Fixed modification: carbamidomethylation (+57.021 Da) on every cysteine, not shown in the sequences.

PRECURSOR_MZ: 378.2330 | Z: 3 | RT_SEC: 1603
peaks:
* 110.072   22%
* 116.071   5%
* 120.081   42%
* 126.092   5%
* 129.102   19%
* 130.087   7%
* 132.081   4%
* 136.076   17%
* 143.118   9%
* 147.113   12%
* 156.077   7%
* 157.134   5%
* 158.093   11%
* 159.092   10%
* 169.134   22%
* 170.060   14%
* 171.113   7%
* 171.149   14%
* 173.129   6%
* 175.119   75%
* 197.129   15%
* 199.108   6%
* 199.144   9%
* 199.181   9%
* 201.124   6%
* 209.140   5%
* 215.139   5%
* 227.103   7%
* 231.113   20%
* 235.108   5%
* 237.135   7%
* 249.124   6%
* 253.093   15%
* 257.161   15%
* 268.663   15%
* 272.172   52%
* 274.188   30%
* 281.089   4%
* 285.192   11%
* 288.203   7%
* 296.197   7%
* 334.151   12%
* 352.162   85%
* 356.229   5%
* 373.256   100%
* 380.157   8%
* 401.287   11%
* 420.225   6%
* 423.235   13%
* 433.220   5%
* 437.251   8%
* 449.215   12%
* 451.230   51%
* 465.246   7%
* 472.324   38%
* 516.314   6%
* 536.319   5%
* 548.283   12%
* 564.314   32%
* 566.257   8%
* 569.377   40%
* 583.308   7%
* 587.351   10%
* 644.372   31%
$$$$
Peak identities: y1 (175.119); y2 (274.188); y3 (373.256); y4 (472.324); y5 (569.377); y5++ (285.192); b3 (352.162); b4 (451.230); b5 (564.314); y1-NH3 (158.093); y2-NH3 (257.161); y3-NH3 (356.229); b3-H2O (334.151); b4-H2O (433.220); a4 (423.235); a5 (536.319); int(PV-CO) (169.134); int(VV-CO) (171.149); int(PV) (197.129); int(VV) (199.144); int(HV-CO) (209.140); int(HV) (237.135); int(DH) (253.093); int(PVV) (296.197); int(DHVI) (465.246); imm. H (110.072)
Leading candidate: VDHVIPVVVR
Estimated probability: 0.99
PTMs: none
Chemical formula: C52H89N15O13
Theoretical neutral mass: 1131.6764 Da
Neutral mass: 1131.677 Da
Order taken from the database: V1-H3

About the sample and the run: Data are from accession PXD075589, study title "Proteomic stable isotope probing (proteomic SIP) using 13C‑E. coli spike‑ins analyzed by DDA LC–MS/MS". Recorded for this sample: organism: mouse gut microbiome with Escherichia coli spike-in; material: feces peptides spiked with E. coli peptides; treatment: 13C-labeled E. coli peptide spike-in; dose: 2 atom% 13C. Digestion of the proteins employed trypsin. Instrument: Orbitrap Fusion; fragmentation: HCD.